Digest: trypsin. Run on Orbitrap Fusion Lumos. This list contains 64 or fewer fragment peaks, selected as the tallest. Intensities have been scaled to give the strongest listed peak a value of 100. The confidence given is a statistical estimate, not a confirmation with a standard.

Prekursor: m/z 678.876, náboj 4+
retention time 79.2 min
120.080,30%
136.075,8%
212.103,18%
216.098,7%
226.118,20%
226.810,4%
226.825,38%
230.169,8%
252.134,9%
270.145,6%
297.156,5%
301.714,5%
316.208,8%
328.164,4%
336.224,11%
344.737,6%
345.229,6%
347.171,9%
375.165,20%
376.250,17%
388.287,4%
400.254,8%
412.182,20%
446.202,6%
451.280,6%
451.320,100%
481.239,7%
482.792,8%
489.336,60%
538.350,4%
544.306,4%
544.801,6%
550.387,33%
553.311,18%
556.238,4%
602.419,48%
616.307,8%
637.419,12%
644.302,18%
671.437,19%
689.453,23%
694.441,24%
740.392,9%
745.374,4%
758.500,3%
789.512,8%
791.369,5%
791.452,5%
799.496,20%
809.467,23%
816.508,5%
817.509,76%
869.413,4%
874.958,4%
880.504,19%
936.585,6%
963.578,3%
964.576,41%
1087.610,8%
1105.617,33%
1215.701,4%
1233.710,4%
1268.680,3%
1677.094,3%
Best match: (+304.21)-ALLSQFPTAPNYPQADGSVK(+304.21) (confidence 99%)
Annotated peaks: 120.080 imm. F | 136.075 imm. Y | 212.103 PN internal | 216.098 SQ internal | 226.118 PQ internal | 252.134 PTA-H2O internal | 270.145 PTA internal | 297.156 PQA internal | 375.165 PNY internal | 376.250 b_1 | 412.182 PQAD internal | 446.202 APNY internal | 451.320 y_1 | 481.239 PTAPN internal | 489.336 b_2 | 544.306 y_8-H2O^2 | 544.801 y_8-NH3^2 | 550.387 y_2 | 553.311 y_8^2 | 556.238 PQADGS internal | 602.419 b_3 | 637.419 y_3 | 644.302 PTAPNY internal | 671.437 b_4-H2O | 689.453 b_4 | 694.441 y_4 | 740.392 y_11^2 | 789.512 a_5 | 791.452 y_5-H2O | 799.496 b_5-H2O | 809.467 y_5 | 817.509 b_5 | 874.958 y_14^2 | 880.504 y_6 | 936.585 a_6 | 964.576 b_6 | 1087.610 y_8-H2O | 1105.617 y_8 | 1215.701 b_9-H2O | 1233.710 b_9 | 1268.680 y_9